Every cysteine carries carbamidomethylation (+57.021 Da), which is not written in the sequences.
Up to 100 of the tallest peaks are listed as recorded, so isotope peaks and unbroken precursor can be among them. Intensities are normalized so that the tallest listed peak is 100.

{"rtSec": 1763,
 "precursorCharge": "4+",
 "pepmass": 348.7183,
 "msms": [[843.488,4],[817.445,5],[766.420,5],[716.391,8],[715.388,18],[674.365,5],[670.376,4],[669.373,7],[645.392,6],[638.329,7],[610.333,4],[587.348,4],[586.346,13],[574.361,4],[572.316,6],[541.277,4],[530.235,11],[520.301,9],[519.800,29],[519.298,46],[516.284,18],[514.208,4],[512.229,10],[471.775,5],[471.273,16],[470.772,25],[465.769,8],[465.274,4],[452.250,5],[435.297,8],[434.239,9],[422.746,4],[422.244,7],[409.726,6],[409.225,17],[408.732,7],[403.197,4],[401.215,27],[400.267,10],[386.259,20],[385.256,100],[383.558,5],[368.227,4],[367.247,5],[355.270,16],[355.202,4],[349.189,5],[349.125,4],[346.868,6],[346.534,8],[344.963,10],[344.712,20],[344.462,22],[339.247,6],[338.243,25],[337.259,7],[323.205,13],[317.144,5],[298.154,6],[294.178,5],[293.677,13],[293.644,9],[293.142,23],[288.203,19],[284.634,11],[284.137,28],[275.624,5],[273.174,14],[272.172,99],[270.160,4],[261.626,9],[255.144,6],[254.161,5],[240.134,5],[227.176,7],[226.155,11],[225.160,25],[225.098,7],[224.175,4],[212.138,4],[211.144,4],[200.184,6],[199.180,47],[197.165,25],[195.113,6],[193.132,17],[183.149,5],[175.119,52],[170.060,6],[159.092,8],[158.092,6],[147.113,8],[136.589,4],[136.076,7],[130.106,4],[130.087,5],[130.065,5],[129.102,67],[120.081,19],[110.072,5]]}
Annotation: 175.12 (y1); 272.17 (y2); 136.59 (y2^2); 400.27 (y3); 586.35 (y4); 293.68 (y4^2); 715.39 (y5); 843.49 (y6); 422.24 (y6^2); 470.77 (y7^2); 519.30 (y8^2); 346.53 (y8^3); 355.27 (b3); 158.09 (y1-NH3); 254.16 (y2-H2O); 255.14 (y2-NH3); 224.18 (b2-H2O); 225.16 (b2-NH3); 337.26 (b3-H2O); 338.24 (b3-NH3); 435.30 (b4-NH3); 344.46 (parent-NH3^4); 323.21 (int(PPK)); 452.25 (int(PPKE)); 541.28 (int(PKEW)); 572.32 (int(KEWK)); 638.33 (int(PPKEW)); 669.37 (int(PKEWK)); 766.42 (int(PPKEWK)); 159.09 (immonium W); 273.17 (y2 isotope); 294.18 (y4^2 isotope); 339.25 (b3-NH3 isotope); 344.71 (parent-NH3^4 isotope); 344.96 (parent-NH3^4 2nd isotope); 346.87 (y8^3 isotope); 422.75 (y6^2 isotope); 471.27 (y7^2 isotope); 471.78 (y7^2 2nd isotope); 519.80 (y8^2 isotope); 520.30 (y8^2 2nd isotope); 587.35 (y4 isotope); 670.38 (int(PKEWK) isotope); 716.39 (y5 isotope)
Call: KIIPPKEWKPR
Probability correct: 99%
PTMs: none
Chemical formula: C67H110N18O14
Theoretical neutral mass: 1390.8449 Da
Explained intensity: 47%
Bond coverage: 8 of 10
Source protein: Lysine-specific demethylase 4B (KDM4B, O94953)
Residues: 47-57
Neutral mass: 1390.844 Da

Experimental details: Sample origin: Homo sapiens. Fragmentation: HCD.